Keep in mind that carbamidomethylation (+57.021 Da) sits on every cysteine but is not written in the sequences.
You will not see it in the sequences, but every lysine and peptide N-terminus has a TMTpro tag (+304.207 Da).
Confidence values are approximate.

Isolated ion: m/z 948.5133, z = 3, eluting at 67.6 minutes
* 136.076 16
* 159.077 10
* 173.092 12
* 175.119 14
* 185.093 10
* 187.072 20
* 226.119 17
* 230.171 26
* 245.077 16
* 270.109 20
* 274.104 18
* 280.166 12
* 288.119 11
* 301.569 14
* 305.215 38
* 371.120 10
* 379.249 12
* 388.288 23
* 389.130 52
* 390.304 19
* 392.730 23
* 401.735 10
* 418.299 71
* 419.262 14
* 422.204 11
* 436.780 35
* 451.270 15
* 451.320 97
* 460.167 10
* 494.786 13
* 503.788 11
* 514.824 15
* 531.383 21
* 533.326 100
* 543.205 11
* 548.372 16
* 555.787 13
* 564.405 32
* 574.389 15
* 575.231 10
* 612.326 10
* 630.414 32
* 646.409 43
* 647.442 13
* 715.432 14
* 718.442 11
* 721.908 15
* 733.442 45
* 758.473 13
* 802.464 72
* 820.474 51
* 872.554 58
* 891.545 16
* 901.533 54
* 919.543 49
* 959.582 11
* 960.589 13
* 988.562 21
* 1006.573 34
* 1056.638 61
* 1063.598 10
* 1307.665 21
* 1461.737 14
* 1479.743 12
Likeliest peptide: LDLSSVSGEDATMLPSPQM[+15.9949]LK
ID confidence: 70%
Close rivals: LDLSSVSGEDATM[+15.9949]LPSPQMLK (20%)
The fragments leave the site open.
Source protein: Phosphoinositide phospholipase C (Plch2, A0A8I6GLE1); Residues: 586-606
Peak annotations, taking the likeliest candidate:
533.33 b2
451.32 y1
802.46 b5-H2O
418.30 b1
1056.64 y7-CH4SO
872.55 y5-CH4SO
901.53 b6-H2O
389.13 internal SGED
820.47 b5
919.54 b6
733.44 b4
646.41 b3
305.22 tag ion
1006.57 b7
564.41 y2
1307.67 b10
988.56 b7-H2O
187.07 internal GE
270.11 internal DAT-H2O
390.30 a1
274.10 internal SGE
226.12 internal PQ
245.08 internal ED
891.55 a6
1461.74 b12-H2O
715.43 b4-H2O
647.44 y3-CH4SO
1479.74 b12
173.09 internal AT
288.12 internal DAT
959.58 y6-CH4SO
185.09 internal PS
1063.60 b8
159.08 internal GE-CO

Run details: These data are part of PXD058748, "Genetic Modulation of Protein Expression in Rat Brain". The sample material stems from Rattus norvegicus. Sample details: material: whole brain. For digestion, trypsin was used. Instrument = Orbitrap Fusion; fragmentation = HCD.